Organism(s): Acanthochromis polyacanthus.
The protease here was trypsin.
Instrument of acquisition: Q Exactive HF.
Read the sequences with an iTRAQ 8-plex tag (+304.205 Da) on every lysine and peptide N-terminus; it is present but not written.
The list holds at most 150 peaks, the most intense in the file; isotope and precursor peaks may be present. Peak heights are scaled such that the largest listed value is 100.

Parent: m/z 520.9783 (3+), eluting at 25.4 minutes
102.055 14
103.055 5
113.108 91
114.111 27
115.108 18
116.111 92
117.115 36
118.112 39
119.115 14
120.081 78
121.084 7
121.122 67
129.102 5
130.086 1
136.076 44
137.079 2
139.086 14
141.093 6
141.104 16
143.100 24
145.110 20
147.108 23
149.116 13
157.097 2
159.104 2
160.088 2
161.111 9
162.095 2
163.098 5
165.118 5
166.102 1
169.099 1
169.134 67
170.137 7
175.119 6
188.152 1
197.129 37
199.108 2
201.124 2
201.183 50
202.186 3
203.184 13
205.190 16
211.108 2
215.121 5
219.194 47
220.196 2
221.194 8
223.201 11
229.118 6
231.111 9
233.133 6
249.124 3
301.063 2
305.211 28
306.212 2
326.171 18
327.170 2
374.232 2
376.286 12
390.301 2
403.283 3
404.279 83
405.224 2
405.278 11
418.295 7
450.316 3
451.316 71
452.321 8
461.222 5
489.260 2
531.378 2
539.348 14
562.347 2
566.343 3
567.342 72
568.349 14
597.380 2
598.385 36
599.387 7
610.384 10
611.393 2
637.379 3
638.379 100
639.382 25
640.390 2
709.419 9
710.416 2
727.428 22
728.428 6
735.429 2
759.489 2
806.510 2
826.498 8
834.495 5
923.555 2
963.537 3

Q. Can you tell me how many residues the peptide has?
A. Its length is 8 residues.

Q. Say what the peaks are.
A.
mz,ion
451.316,y1 +K
598.385,y2 +F
727.428,y3 +E
826.498,y4 +V
923.555,y5 +P
404.279,b1 +V
567.342,b2 +Y
638.379,b3 +A
735.429,b4 +P
834.495,b5 +V
963.537,b6 +E
709.419,y3-H2O
376.286,a1
539.348,a2
610.384,a3
806.510,a5
169.134,int. PV-CO
197.129,int. PV
201.124,int. VE-CO
211.108,int. VE-H2O
229.118,int. VE
326.171,int. PVE
102.055,imm. E
136.076,imm. Y
305.211,intact tag
113.108,reporter ion
114.111,reporter ion
115.108,reporter ion
116.111,reporter ion
117.115,reporter ion
118.112,reporter ion
119.115,reporter ion
121.122,reporter ion
137.079,imm. Y isotope
170.137,int. PV-CO isotope
306.212,intact tag isotope
405.278,b1 isotope
452.321,y1 isotope
568.349,b2 isotope
599.387,y2 isotope
611.393,a3 isotope
639.382,b3 isotope
640.390,b3 2nd isotope
710.416,y3-H2O isotope
728.428,y3 isotope

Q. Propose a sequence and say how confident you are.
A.
1) VYAPVEFK (0.99)

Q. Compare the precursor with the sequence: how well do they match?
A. The calculated m/z is 520.9797, so the error is -2.7 ppm.

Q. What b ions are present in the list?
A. b1, b2, b3, b4, b5 and b6.

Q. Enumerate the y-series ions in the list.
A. y1, y2, y3, y4 and y5.

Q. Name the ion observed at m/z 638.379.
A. Peak m/z 638.379 -> b3: the first 3 residues (VYA), charge 1+.